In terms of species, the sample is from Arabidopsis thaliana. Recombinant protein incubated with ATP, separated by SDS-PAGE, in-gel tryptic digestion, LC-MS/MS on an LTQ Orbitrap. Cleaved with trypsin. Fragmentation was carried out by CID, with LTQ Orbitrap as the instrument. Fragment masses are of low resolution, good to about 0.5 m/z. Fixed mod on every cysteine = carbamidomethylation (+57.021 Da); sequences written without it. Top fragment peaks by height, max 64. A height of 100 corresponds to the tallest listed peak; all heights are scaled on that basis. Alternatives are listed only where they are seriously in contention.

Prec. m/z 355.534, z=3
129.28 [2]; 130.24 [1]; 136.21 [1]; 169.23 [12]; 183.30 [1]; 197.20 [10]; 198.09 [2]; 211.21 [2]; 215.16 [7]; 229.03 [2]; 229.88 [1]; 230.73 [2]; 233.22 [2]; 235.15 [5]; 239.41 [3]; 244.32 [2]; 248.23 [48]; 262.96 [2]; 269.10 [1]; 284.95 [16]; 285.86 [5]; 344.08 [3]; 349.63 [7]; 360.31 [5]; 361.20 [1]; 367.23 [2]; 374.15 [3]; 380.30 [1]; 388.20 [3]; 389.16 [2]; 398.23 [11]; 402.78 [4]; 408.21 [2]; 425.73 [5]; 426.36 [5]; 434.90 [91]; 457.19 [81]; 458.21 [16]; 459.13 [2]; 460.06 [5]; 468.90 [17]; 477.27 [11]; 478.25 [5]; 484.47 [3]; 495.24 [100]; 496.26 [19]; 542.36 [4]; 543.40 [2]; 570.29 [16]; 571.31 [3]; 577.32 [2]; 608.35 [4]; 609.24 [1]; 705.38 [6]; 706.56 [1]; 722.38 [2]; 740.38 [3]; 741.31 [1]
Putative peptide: PVYPLPHNK
ID confidence: 0.99
Elemental formula: C51H77N13O12
Calculated mass: 1063.5815 Da
Neutral mass: 1063.580 Da
Fragment annotation: 169.23: a(2), 197.20: b(2), 248.23: y(4)++, 360.31: b(3), 361.20: b(3) iso1, 398.23: y(3), 402.78: b(7)++, 434.90: y(7)++, 457.19: b(4), 458.21: b(4) iso1, 484.47: y(8)++, 495.24: y(4), 496.26: y(4) iso1, 570.29: b(5), 571.31: b(5) iso1, 608.35: y(5), 609.24: y(5) iso1, 705.38: y(6), 706.56: y(6) iso1